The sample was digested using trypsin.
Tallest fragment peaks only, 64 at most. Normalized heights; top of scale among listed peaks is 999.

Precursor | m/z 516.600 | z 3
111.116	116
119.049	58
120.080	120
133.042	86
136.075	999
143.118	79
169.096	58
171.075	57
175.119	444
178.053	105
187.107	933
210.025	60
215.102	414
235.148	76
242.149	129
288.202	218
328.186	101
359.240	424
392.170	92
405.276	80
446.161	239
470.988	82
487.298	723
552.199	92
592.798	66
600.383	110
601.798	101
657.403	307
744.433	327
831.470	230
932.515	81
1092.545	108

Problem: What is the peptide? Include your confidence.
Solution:
* DVIQC[Carbamidomethyl]TSSGLQAIR | very strong, 99%

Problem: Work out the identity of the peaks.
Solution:
a2: 187.107
y4: 487.298
y1: 175.119
y3: 359.240
b2: 215.102
y7: 744.433
y6: 657.403
y8: 831.470
y2: 288.202
int IQ: 242.149
y5: 600.383
y10: 1092.545
y11-H2O^2: 601.798
b3: 328.186
Imm-C(cam): 133.042
y9: 932.515

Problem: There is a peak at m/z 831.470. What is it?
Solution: Peak at m/z 831.470, assigned y8: the last 8 residues (SSGLQAIR), charge 1+.

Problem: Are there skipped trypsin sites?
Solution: None were missed.

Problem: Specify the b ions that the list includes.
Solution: b2 and b3.